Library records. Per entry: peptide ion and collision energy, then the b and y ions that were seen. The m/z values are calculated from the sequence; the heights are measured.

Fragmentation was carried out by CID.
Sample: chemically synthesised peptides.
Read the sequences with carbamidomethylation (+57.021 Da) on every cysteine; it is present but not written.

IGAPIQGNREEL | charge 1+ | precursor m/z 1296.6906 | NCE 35
m=1183.6066 i=100 y11; m=1165.5961 i=46 b11; m=1126.5851 i=9 y10; m=1055.5480 i=14 y9; m=1036.5535 i=16 b10
m=958.4952 i=2 y8; m=907.5108 i=17 b9; m=845.4112 i=3 y7; m=717.3526 i=5 y6; m=580.3453 i=2 b6
m=546.2882 i=2 y4

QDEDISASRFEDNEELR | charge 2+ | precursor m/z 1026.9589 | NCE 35
m=1765.7147 i=6 b15; m=1393.5867 i=31 b12; m=1278.5597 i=9 b11; m=1051.4691 i=6 y8; m=962.9296 i=6 y16^2+
m=905.4161 i=75 y15^2+; m=840.8948 i=16 y14^2+; m=783.3813 i=88 y13^2+; m=775.3581 i=12 y6; m=726.8393 i=3 y12^2+
m=660.3311 i=100 y5; m=417.2456 i=6 y3; m=288.2030 i=3 y2

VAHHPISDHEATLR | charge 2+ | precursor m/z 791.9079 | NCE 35
m=1275.6440 i=13 y11; m=1138.5851 i=100 y10; m=1123.5280 i=4 b10; m=1041.5323 i=4 y9; m=994.4854 i=1 b9
m=928.4483 i=5 y8; m=857.4265 i=15 b8; m=841.4163 i=3 y7; m=742.3995 i=6 b7; m=726.3893 i=21 y6
m=706.8551 i=20 y12^2+; m=655.3674 i=3 b6; m=638.3256 i=11 y11^2+; m=589.3304 i=1 y5; m=569.7962 i=4 y10^2+
m=460.2878 i=4 y4; m=445.2306 i=19 b4; m=308.1717 i=7 b3

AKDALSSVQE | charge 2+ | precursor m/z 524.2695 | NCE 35
m=900.4785 i=70 b9; m=848.3996 i=8 y8; m=772.4199 i=55 b8; m=733.3727 i=3 y7; m=673.3515 i=12 b7
m=662.3356 i=18 y6; m=586.3195 i=52 b6; m=549.2515 i=76 y5; m=499.2875 i=100 b5; m=488.7509 i=8 y9^2+
m=462.2195 i=42 y4; m=450.7429 i=35 b9^2+; m=386.2034 i=14 b4; m=375.1874 i=9 y3; m=315.1663 i=8 b3
m=293.6634 i=3 b6^2+; m=276.1190 i=32 y2; m=200.1394 i=5 b2; m=148.0604 i=1 y1

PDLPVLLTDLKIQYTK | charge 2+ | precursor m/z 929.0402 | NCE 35
m=1710.9677 i=2 b15; m=1609.9199 i=4 b14; m=1531.9094 i=17 y13; m=1446.8567 i=8 b13; m=1434.8567 i=4 y12
m=1335.7882 i=25 y11; m=1318.7981 i=12 b12; m=1222.7042 i=41 y10; m=1205.7140 i=8 b11; m=1109.6201 i=55 y9
m=1077.6190 i=8 b10; m=1008.5724 i=20 y8; m=964.5350 i=13 b9; m=893.5455 i=28 y7; m=880.5139 i=11 y15^2+
m=855.9875 i=2 b15^2+; m=849.5081 i=6 b8; m=823.0004 i=100 y14^2+; m=805.4636 i=2 b14^2+; m=780.4614 i=14 y6
m=766.4583 i=99 y13^2+; m=748.4603 i=15 b7; m=723.9319 i=1 b13^2+; m=717.9319 i=2 y12^2+; m=668.3978 i=7 y11^2+
m=652.3665 i=14 y5; m=635.3763 i=18 b6; m=603.3607 i=1 b11^2+; m=539.2824 i=7 y4; m=522.2922 i=15 b5
m=504.7899 i=5 y8^2+; m=423.2238 i=8 b4; m=411.2238 i=9 y3; m=326.1711 i=6 b3

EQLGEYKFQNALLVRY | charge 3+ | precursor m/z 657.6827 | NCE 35
m=1123.5419 i=2 b9; m=995.4833 i=2 b8; m=976.5574 i=2 y8; m=921.4991 i=3 y15^2+; m=895.4834 i=6 b15^2+
m=857.4698 i=78 y14^2+; m=848.4149 i=25 b7; m=817.4329 i=4 b14^2+; m=800.9277 i=100 y13^2+; m=772.4170 i=21 y12^2+
m=767.8986 i=9 b13^2+; m=734.4559 i=18 y6; m=720.3199 i=2 b6; m=711.3566 i=6 b12^2+; m=707.8957 i=95 y11^2+
m=663.4188 i=57 y5; m=626.3641 i=29 y10^2+; m=562.3166 i=9 y9^2+; m=557.2566 i=8 b5; m=550.3348 i=69 y4
m=498.2453 i=5 b8^2+; m=488.7823 i=4 y8^2+; m=437.2507 i=40 y3; m=428.2140 i=4 b4; m=424.7531 i=2 y7^2+
m=424.7111 i=2 b7^2+; m=371.1925 i=4 b3; m=338.1823 i=10 y2; m=332.2130 i=3 y5^2+; m=275.6710 i=3 y4^2+
m=258.1085 i=4 b2

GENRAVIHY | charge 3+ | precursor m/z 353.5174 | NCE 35
m=602.3297 i=2 y5; m=531.2925 i=7 y4; m=528.2525 i=1 b5; m=501.2618 i=1 y8^2+; m=457.2154 i=2 b4
m=439.2356 i=4 b8^2+; m=436.7405 i=100 y7^2+; m=432.2242 i=18 y3; m=379.7190 i=2 y6^2+; m=314.1641 i=11 b6^2+
m=301.1143 i=4 b3; m=266.1499 i=1 y4^2+; m=264.6299 i=5 b5^2+; m=229.1113 i=3 b4^2+; m=187.0713 i=12 b2
m=182.0812 i=2 y1

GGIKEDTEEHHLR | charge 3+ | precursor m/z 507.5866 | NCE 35
m=1096.4906 i=3 b10; m=1036.4806 i=1 y8; m=959.4316 i=11 b9; m=921.4537 i=2 y7; m=830.3890 i=16 b8
m=820.4060 i=3 y6; m=732.3655 i=3 y12^2+; m=703.8548 i=5 y11^2+; m=701.3464 i=5 b7; m=691.3634 i=13 y5
m=673.8204 i=17 b12^2+; m=647.3127 i=42 y10^2+; m=617.2784 i=21 b11^2+; m=600.2988 i=43 b6; m=583.2653 i=33 y9^2+
m=562.3209 i=30 y4; m=548.7489 i=17 b10^2+; m=518.7440 i=8 y8^2+; m=485.2718 i=17 b5; m=480.2195 i=4 b9^2+
m=461.2305 i=100 y7^2+; m=425.2619 i=65 y3; m=415.6982 i=3 b8^2+; m=410.7067 i=3 y6^2+; m=356.2292 i=2 b4
m=351.1768 i=1 b7^2+; m=346.1854 i=23 y5^2+; m=288.2030 i=20 y2; m=281.6641 i=35 y4^2+; m=228.1343 i=2 b3
m=213.1346 i=7 y3^2+; m=175.1190 i=15 y1

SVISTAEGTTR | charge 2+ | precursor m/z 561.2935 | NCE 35
m=947.4680 i=14 b10; m=935.4792 i=34 y9; m=846.4203 i=6 b9; m=822.3952 i=61 y8; m=745.3727 i=4 b8
m=735.3632 i=24 y7; m=688.3512 i=16 b7; m=634.3155 i=40 y6; m=517.7775 i=2 y10^2+; m=488.2715 i=26 b5
m=468.2433 i=100 y9^2+; m=434.2358 i=51 y4; m=411.7012 i=2 y8^2+; m=387.2238 i=10 b4; m=377.2143 i=7 y3
m=368.1852 i=1 y7^2+; m=300.1918 i=22 b3; m=276.1666 i=11 y2; m=187.1077 i=14 b2; m=175.1190 i=12 y1

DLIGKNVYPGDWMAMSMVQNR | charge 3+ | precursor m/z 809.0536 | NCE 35
m=1691.7920 i=1 b15; m=1560.7516 i=4 b14; m=1522.6599 i=1 y13; m=1489.7144 i=4 b13; m=1425.6072 i=2 y12
m=1368.5857 i=1 y11; m=1358.6740 i=6 b12; m=1253.5588 i=22 y10; m=1172.5946 i=27 b11; m=1155.5632 i=1 y20^2+
m=1126.0209 i=10 b20^2+; m=1099.0212 i=24 y19^2+; m=1068.9994 i=83 b19^2+; m=1067.4795 i=15 y9; m=1057.5676 i=6 b10
m=1042.4791 i=12 y18^2+; m=1013.9684 i=5 y17^2+; m=1004.9701 i=86 b18^2+; m=1000.5462 i=5 b9; m=955.4359 i=48 b17^2+
m=949.9210 i=2 y16^2+; m=936.4390 i=50 y8; m=903.4935 i=91 b8; m=892.8995 i=5 y15^2+; m=889.9156 i=52 b16^2+
m=865.4019 i=44 y7; m=846.3997 i=66 b15^2+; m=843.3653 i=24 y14^2+; m=780.8794 i=48 b14^2+; m=761.8336 i=69 y13^2+
m=745.3608 i=22 b13^2+; m=740.4301 i=27 b7; m=734.3614 i=85 y6; m=713.3073 i=83 y12^2+; m=684.7965 i=10 y11^2+
m=679.8406 i=19 b12^2+; m=647.3293 i=49 y5; m=641.3617 i=4 b6; m=627.2830 i=10 y10^2+; m=586.8010 i=24 b11^2+
m=534.2433 i=4 y9^2+; m=527.3188 i=5 b5; m=516.2889 i=100 y4; m=500.7767 i=4 b9^2+; m=468.7231 i=5 y8^2+
m=452.2504 i=2 b8^2+; m=433.2046 i=5 y7^2+; m=417.2205 i=52 y3; m=399.2238 i=12 b4; m=342.2024 i=2 b3
m=289.1619 i=18 y2

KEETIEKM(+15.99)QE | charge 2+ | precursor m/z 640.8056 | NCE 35
m=1152.5089 i=33 y9; m=1133.5507 i=8 b9; m=1023.4663 i=18 y8; m=1005.4921 i=21 b8; m=894.4237 i=13 y7
m=858.4567 i=23 b7; m=793.3760 i=10 y6; m=730.3618 i=15 b6; m=680.2920 i=23 y5; m=601.3192 i=26 b5
m=576.7581 i=23 y9^2+; m=567.2790 i=100 b9^2+; m=551.2494 i=23 y4; m=512.2368 i=10 y8^2+; m=488.2351 i=8 b4
m=429.7320 i=3 b7^2+; m=423.1544 i=8 y3; m=387.1874 i=8 b3; m=276.1190 i=10 y2; m=258.1448 i=13 b2

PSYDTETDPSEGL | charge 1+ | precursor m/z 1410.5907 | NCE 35
m=1279.4961 i=9 b12; m=1226.5059 i=3 y11; m=1222.4746 i=27 b11; m=1093.4320 i=4 b10; m=1063.4426 i=1 y10
m=1006.4000 i=2 b9; m=948.4156 i=5 y9; m=909.3472 i=100 b8; m=847.3680 i=2 y8; m=794.3203 i=6 b7
m=718.3254 i=1 y7; m=693.2726 i=7 b6; m=617.2777 i=1 y6; m=564.2300 i=2 b5; m=502.2508 i=8 y5
m=463.1823 i=7 b4

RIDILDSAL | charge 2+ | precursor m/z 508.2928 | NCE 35
m=884.4836 i=100 b8; m=813.4465 i=26 b7; m=726.4145 i=20 b6; m=611.3875 i=28 b5; m=518.2820 i=6 y5
m=498.3035 i=12 b4; m=442.7455 i=98 b8^2+; m=407.2269 i=14 b7^2+; m=405.1980 i=16 y4; m=385.2194 i=2 b3
m=363.7109 i=2 b6^2+; m=290.1711 i=8 y3; m=203.1390 i=10 y2